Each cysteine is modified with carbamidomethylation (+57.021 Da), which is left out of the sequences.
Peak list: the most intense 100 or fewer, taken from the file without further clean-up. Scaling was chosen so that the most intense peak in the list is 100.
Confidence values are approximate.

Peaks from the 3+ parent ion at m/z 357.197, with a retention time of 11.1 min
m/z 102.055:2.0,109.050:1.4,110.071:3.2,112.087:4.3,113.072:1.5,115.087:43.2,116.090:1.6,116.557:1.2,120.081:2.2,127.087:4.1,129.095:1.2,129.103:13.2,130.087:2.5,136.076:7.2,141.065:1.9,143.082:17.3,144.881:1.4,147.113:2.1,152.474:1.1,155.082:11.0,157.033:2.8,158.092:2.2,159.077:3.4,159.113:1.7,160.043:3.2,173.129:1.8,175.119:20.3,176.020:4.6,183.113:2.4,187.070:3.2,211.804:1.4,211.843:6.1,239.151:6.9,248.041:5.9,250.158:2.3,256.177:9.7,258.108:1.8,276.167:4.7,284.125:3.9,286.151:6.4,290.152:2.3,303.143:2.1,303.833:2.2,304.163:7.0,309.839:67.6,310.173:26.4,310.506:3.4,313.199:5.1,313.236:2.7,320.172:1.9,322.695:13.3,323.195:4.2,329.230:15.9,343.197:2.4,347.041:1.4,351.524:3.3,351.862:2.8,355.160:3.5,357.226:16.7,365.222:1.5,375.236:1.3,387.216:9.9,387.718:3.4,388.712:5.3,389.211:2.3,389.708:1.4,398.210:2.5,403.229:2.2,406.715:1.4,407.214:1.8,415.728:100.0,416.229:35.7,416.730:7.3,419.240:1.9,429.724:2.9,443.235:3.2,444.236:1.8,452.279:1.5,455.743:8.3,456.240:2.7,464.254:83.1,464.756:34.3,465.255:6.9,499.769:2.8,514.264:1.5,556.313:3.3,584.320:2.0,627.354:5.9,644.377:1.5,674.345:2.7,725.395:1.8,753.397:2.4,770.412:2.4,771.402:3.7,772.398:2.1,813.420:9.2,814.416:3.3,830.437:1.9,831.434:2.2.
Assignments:
| m/z | ion |
|---|---|
| 175.119 | y1 |
| 304.163 | y2 |
| 644.377 | y5 |
| 322.695 | y5^2+ |
| 387.216 | y6^2+ |
| 830.437 | y7 |
| 415.728 | y7^2+ |
| 464.254 | y8^2+ |
| 309.839 | y8^3+ |
| 499.769 | y9^2+ |
| 143.082 | b2 |
| 158.092 | y1-NH3 |
| 286.151 | y2-H2O |
| 443.235 | y3-NH3 |
| 556.313 | y4-NH3 |
| 627.354 | y5-NH3 |
| 813.420 | y7-NH3 |
| 406.715 | y7-H2O^2+ |
| 407.214 | y7-NH3^2+ |
| 455.743 | y8-NH3^2+ |
| 115.087 | a2 |
| 351.524 | p-NH3^3+ |
| 127.087 | internal PG-CO |
| 155.082 | internal PG |
| 159.077 | internal GE-CO |
| 187.070 | internal GE |
| 258.108 | internal GEA |
| 284.125 | internal PGE |
| 355.160 | internal APGE |
| 102.055 | immonium E |
| 112.087 | immonium R-NH3 |
| 116.090 | a2 isotope |
| 310.173 | y8^3+ isotope |
| 310.506 | y8^3+ 2nd isotope |
| 323.195 | y5^2+ isotope |
| 351.862 | p-NH3^3+ isotope |
| 387.718 | y6^2+ isotope |
| 416.229 | y7^2+ isotope |
| 416.730 | y7^2+ 2nd isotope |
| 444.236 | y3-NH3 isotope |
| 464.756 | y8^2+ isotope |
| 465.255 | y8^2+ 2nd isotope |
| 814.416 | y7-NH3 isotope |
Peptide call: AAPGEALRER
Confidence in the match: confident
Other candidates: none
Mods: none
Chemical formula: C44H76N16O15
Theoretical neutral mass: 1068.5676 Da
Share of listed intensity explained: 75%
Cleavages seen: 7 of 9
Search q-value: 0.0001
Source protein: Leucine zipper protein 1 (LUZP1, Q86V48)
Protein's organism: Homo sapiens
Residues whose order the peaks leave open: A6-R8

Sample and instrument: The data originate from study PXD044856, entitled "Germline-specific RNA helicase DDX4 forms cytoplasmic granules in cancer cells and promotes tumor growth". This sample is of Homo sapiens origin. Digestion of the proteins employed trypsin. Instrument: LTQ Orbitrap Elite (fragmentation by HCD).